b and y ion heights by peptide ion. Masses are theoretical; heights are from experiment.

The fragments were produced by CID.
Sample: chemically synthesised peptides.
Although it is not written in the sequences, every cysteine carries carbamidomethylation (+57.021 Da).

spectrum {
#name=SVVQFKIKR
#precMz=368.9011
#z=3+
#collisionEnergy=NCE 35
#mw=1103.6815
m/e|Abund (%)|ion
187.108|8|b2
346.234|2|y5^2
401.745|3|b7^2
410.264|4|y6^2
459.798|100|y7^2
509.332|3|y8^2
}

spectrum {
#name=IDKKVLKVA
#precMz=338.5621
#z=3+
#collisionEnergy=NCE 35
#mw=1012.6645
m/e|Abund (%)|ion
189.123|4|y2
215.655|1|y4^2
229.118|24|b2
243.158|4|b4^2
265.189|14|y5^2
292.692|12|b5^2
317.218|9|y3
329.237|10|y6^2
349.234|7|b6^2
357.213|4|b3
393.284|69|y7^2
413.281|7|b7^2
430.302|16|y4
450.797|100|y8^2
462.816|17|b8^2
485.308|5|b4
529.371|6|y5
584.377|1|b5
657.466|5|y6
}

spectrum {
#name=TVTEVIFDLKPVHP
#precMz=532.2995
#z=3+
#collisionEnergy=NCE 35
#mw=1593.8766
m/e|Abund (%)|ion
201.123|6|b2
345.719|3|y6^2
449.251|2|y4
476.766|2|y8^2
582.842|2|y10^2
647.364|5|y11^2
697.888|100|y12^2
740.414|1|b13^2
}

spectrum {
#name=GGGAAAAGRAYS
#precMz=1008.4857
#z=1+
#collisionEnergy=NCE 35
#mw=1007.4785
m/e|Abund (%)|ion
314.146|3|b5
340.150|11|y3
385.183|5|b6
456.220|8|b7
496.251|3|y4
513.242|5|b8
553.273|6|y5
624.310|11|y6
669.343|58|b9
695.347|19|y7
740.380|24|b10
766.384|6|y8
837.421|7|y9
894.443|17|y10
903.443|100|b11
951.464|8|y11
}

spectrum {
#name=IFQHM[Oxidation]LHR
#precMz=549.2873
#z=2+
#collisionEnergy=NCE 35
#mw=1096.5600
m/e|Abund (%)|ion
175.119|28|y1
261.160|20|b2
312.178|30|y2
355.182|16|y5^2
389.218|14|b3
419.211|25|y6^2
425.262|32|y3
462.231|8|b7^2
492.745|100|y7^2
526.277|29|b4
572.297|43|y4
673.313|20|b5
709.356|100|y5
786.397|21|b6
837.415|49|y6
923.456|50|b7
984.483|3|y7
}

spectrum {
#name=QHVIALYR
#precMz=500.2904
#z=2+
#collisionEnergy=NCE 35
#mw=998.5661
m/e|Abund (%)|ion
175.119|6|y1
261.655|100|y4^2
338.182|19|y2
365.193|12|b3
451.266|25|y3
478.277|12|b4
522.303|50|y4
635.388|38|y5
734.456|31|y6
}

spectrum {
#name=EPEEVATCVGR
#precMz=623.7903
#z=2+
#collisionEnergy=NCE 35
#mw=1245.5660
m/e|Abund (%)|ion
232.140|13|y2
331.209|10|y3
332.166|1|y6^2
446.221|2|y8^2
491.239|31|y4
510.743|4|y9^2
559.269|2|y10^2
584.256|3|b5
592.287|50|y5
655.293|1|b6
663.324|100|y6
762.393|23|y7
891.435|4|y8
1020.478|1|y9
}

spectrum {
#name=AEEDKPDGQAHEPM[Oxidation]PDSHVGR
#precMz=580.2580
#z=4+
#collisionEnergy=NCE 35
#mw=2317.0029
m/e|Abund (%)|ion
201.087|3|b2
232.140|1|y2
234.638|1|y4^2
278.154|22|y5^2
287.129|2|b5^2
331.209|7|y3
335.667|1|y6^2
337.827|3|y9^3
384.193|4|y7^2
426.528|4|y11^3
445.157|3|b4
450.207|4|y12^3
457.711|2|y8^2
468.268|5|y4
506.237|28|y9^2
511.900|27|y14^3
517.884|7|b14^3
521.228|7|b10^2
550.243|8|y15^3
555.300|9|y5
570.759|100|y10^2
573.251|5|b5
588.577|4|b16^3
589.757|1|b11^2
617.588|1|b17^3
625.292|8|y17^3
639.288|3|y11^2
654.279|11|b12^2
663.634|8|y18^3
670.327|1|y6
674.807|3|y12^2
696.297|1|b19^3
702.805|2|b13^2
706.648|26|y19^3
749.663|3|y20^3
767.379|15|y7
776.323|12|b14^2
785.331|12|b7
873.387|14|y16^2
882.362|19|b16^2
925.879|2|b17^2
970.411|2|b9
994.948|2|y18^2
1011.468|4|y9
1041.448|4|b10
1043.942|1|b19^2
1140.510|1|y10
1307.550|2|b12
}

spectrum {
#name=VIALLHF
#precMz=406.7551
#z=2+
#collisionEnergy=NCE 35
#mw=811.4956
m/e|Abund (%)|ion
166.086|36|y1
213.160|35|b2
284.197|5|b3
303.145|1|y2
324.216|4|b6^2
357.221|1|y6^2
397.281|66|b4
416.229|7|y3
510.365|1|b5
529.313|6|y4
600.350|100|y5
647.424|30|b6
713.434|2|y6
}

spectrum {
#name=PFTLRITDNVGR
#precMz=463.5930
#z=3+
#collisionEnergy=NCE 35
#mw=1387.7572
m/e|Abund (%)|ion
175.119|1|y1
232.140|2|y2
245.128|13|b2
308.184|3|b5^2
331.209|2|y3
346.176|3|b3
364.726|2|b6^2
415.250|2|b7^2
445.252|16|y4
472.764|3|b8^2
522.301|14|y9^2
529.785|2|b9^2
560.279|3|y5
572.825|100|y10^2
646.359|90|y11^2
661.326|2|y6
774.410|1|y7
}

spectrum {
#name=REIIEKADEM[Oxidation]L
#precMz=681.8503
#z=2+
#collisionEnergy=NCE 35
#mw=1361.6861
m/e|Abund (%)|ion
279.137|10|y2
399.235|15|b3
408.180|10|y3
478.264|15|b8^2
512.319|40|b4
523.207|5|y4
542.785|15|b9^2
594.244|5|y5
616.303|25|b10^2
641.362|100|b5
722.339|15|y6
769.457|40|b6
840.494|25|b7
851.382|10|y7
955.521|55|b8
1084.563|25|b9
}

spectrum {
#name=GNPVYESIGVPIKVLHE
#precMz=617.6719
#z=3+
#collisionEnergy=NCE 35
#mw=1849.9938
m/e|Abund (%)|ion
285.119|6|y2
398.203|2|y3
418.255|16|y7^2
467.790|3|y8^2
496.300|5|y9^2
497.272|4|y4
552.842|9|y10^2
625.367|2|y5
660.299|1|b6
738.451|1|y6
835.504|100|y7
934.572|2|y8
991.594|3|y9
}

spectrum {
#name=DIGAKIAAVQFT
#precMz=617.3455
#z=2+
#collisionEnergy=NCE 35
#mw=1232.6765
m/e|Abund (%)|ion
229.118|3|b2
267.134|17|y2
286.140|3|b3
357.177|4|b4
370.719|1|b8^2
395.193|37|y3
420.253|3|b9^2
484.282|20|b10^2
485.272|6|b5
494.261|14|y4
503.290|4|y10^2
557.816|100|b11^2
559.832|3|y11^2
565.298|26|y5
598.356|9|b6
636.335|3|y6
669.393|33|b7
740.430|24|b8
749.419|5|y7
839.499|89|b9
877.514|4|y8
948.551|1|y9
967.557|56|b10
1005.573|9|y10
1114.625|2|b11
}